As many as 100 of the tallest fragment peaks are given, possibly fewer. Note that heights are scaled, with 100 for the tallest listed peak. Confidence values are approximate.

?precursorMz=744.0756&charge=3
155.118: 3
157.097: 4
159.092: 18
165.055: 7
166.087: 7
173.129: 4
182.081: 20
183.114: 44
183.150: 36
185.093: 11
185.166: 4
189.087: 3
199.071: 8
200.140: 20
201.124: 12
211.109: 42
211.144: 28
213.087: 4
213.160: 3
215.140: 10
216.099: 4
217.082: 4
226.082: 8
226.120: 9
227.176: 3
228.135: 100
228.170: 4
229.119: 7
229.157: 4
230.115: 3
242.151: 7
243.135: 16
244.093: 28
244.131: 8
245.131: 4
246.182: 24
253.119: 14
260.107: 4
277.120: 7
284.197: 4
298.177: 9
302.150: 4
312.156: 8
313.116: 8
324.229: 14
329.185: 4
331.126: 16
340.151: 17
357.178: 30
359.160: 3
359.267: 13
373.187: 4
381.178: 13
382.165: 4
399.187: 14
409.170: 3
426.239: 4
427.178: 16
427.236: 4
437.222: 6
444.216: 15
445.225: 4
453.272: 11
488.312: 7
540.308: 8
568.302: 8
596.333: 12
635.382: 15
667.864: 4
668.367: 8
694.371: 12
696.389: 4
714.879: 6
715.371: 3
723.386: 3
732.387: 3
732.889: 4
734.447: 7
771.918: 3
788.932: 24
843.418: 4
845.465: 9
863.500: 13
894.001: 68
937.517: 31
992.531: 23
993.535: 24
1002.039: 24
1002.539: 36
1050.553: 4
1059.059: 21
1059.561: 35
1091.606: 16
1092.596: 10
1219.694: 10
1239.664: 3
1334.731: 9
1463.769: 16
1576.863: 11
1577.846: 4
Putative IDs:
  LNESPILEDKVEEVFELVK	99%
PTMs: none
Formula: C101H164N22O34
Calculated mass: 2229.1780 Da
Precursor mass error: +12.1 ppm
Bond coverage: 17 of 18
Protein match: Pre-mRNA-processing factor 39 (NEMVEDRAFT_v1g11203, A7SSQ6)
Species: Nematostella vectensis
Neutral mass: 2229.205 Da
Order not shown by the fragments: V18-K19
Fragment ions:
ion	m/z
internal SP-CO	157.097
internal PI-CO	183.150
internal SP	185.093
internal LV-CO	185.166
internal ES-CO	189.087
internal ES-H2O	199.071
a2	200.140
internal VE-CO	201.124
b2-NH3	211.109
internal PI	211.144
internal LV	213.160
internal LE-CO	215.140
internal NE-CO	216.099
internal ES	217.082
internal NE-H2O	226.082
internal IL	227.176
b2	228.135
y2-H2O	228.170
internal VE	229.119
y2-NH3	229.157
internal LE	243.135
internal NE	244.093
internal DK	244.131
y2	246.182
internal FE	277.120
internal SPI	298.177
internal NES-H2O	313.116
internal PIL	324.229
a3	329.185
internal NES	331.126
b3-NH3	340.151
b3	357.178
y3	359.267
b4-NH3	427.178
b4	444.216
internal PILE	453.272
y4	488.312
internal PILED	568.302
y5	635.382
y11(2+)	667.864
y12-H2O(2+)	723.386
y12(2+)	732.387
y12(2+) iso1	732.889
y6	734.447
y13(2+)	788.932
y14(2+)	845.465
y7	863.500
y15(2+)	894.001
y16(2+)	937.517
y8	992.531
y17-NH3(2+)	993.535
y17(2+)	1002.039
y17(2+) iso1	1002.539
y18-NH3(2+)	1050.553
y18(2+)	1059.059
y18(2+) iso1	1059.561
y9	1091.606
y10	1219.694
y11	1334.731
y12	1463.769
y13	1576.863

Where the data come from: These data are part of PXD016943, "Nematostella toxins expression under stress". In terms of species, the sample is from Nematostella vectensis. The sample: material: whole polyps (3 females pooled); strain: North Carolina population; treatment: control (20 °C, normal conditions). Protease: trypsin. These are HCD spectra acquired on Q Exactive.